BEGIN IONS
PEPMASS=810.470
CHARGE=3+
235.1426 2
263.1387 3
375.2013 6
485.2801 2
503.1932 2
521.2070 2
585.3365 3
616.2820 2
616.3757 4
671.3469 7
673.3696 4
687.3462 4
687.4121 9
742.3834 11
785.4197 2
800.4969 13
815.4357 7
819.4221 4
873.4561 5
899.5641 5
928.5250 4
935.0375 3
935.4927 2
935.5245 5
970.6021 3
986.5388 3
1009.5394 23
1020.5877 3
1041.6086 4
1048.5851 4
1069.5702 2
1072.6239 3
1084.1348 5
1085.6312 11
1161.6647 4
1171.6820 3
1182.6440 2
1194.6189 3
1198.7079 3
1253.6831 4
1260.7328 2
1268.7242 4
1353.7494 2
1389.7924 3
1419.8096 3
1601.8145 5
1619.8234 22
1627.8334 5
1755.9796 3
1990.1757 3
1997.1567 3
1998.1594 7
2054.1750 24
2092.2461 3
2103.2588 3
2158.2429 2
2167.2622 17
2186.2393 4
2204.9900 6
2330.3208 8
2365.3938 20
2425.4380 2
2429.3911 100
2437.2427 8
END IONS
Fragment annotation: y5 687.35; y6 815.44; y7 928.53; y8 1041.61; y9(2+) 585.34; y10 1268.72; y14 1755.98; y15(2+) 935.04; y16 1997.16; y17 2054.18; y18 2167.26; y18(2+) 1084.13; y19 2330.32; b2 263.14; b8 935.49; b9 1048.59; b10 1161.66; b11 1260.73; b18 2186.24; y17-CH4SO 1990.18; y18-CH4SO 2103.26; a2 235.14; a9 1020.59; a18 2158.24; precursor 2429.39
Putative peptide: VYIGKLNM[Oxidation]ILVQILKQEWPK (secure, 99%)
Mods: oxidation on M8
Molecular formula: C115H189N27O28S
Calculated mass: 2428.3916 Da
Share of listed intensity explained: 49%
Bonds covered: 15 of 19
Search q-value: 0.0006
Stretches of unproven order: N7-M8, Q16-W18, P19-K20

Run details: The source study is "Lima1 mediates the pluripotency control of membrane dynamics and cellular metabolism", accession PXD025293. The specimen is from Mus musculus. Experimental condition: treatment: proximity-dependent biotinylation of Lima1 interactors; extract: anti-biotin antibody enrichment of biotinylated peptides. Digestion was done with trypsin. Tandem mass spectra were obtained on timsTOF Pro. Fragment peaks have been charge-reduced to 1+ wherever their charge could be determined.